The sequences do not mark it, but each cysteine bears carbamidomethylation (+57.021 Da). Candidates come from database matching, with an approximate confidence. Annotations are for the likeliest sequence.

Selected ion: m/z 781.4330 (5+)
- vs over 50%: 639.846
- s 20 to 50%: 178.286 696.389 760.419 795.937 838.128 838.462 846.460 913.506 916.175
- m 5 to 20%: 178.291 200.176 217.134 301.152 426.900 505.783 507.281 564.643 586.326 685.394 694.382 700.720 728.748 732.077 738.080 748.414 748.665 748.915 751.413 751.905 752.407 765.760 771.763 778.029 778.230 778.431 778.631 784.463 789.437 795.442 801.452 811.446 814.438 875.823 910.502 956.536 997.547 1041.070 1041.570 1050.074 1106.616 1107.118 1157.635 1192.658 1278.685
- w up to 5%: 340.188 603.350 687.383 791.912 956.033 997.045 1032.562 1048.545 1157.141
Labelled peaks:
| m/z | ion |
|---|---|
| 603.35 | y5 |
| 811.45 | y7 |
| 1278.69 | y11 |
| 639.85 | y11(2+) |
| 426.90 | y11(3+) |
| 696.39 | y12(2+) |
| 760.42 | y13(2+) |
| 507.28 | y13(3+) |
| 795.94 | y14(2+) |
| 846.46 | y15(2+) |
| 564.64 | y15(3+) |
| 997.05 | y18(2+) |
| 916.18 | y25(3+) |
| 997.55 | y27(3+) |
| 586.33 | b5 |
| 685.39 | b6 |
| 784.46 | b7 |
| 913.51 | b8 |
| 1157.64 | b10 |
| 956.03 | b17(2+) |
| 1050.07 | b19(2+) |
| 1106.62 | b20(2+) |
| 738.08 | b20(3+) |
| 1157.14 | b21(2+) |
| 771.76 | b21(3+) |
| 1192.66 | b22(2+) |
| 795.44 | b22(3+) |
| 838.13 | b23(3+) |
| 875.82 | b24(3+) |
| 687.38 | y12-H2O(2+) |
| 751.41 | y13-H2O(2+) |
| 751.91 | y13-NH3(2+) |
| 1041.07 | b19-H2O(2+) |
| 778.03 | precursor-NH3(5+) |
| 301.15 | internal TAQ |
| 340.19 | internal PEL |
| 752.41 | y13-NH3(2+) M+1 |
| 778.23 | precursor-NH3(5+) M+1 |
| 778.43 | precursor-NH3(5+) M+2 |
| 778.63 | precursor-NH3(5+) M+3 |
| 838.46 | b23(3+) M+1 |
| 956.54 | b17(2+) M+1 |
| 1041.57 | b19-H2O(2+) M+1 |
| 1107.12 | b20(2+) M+1 |
Hits:
1) VPELFVVEPFPAVHHLVSTITAQLPEQLHASDLLR, 0.90
Modifications: none; Molecular formula: C181H284N46O50; Precursor mass error: +4.9 ppm; Cleavages seen: 14 of 34; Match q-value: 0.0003; Protein match: Aminodeoxychorismate synthase component 1 (pabB, P05041); Location: 325-359

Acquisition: The sample is from Escherichia coli. The sample: fraction: peptide SEC fraction 5. Protein digestion was performed with trypsin. For these measurements the instrument was Orbitrap Fusion Lumos and fragmentation was done by HCD.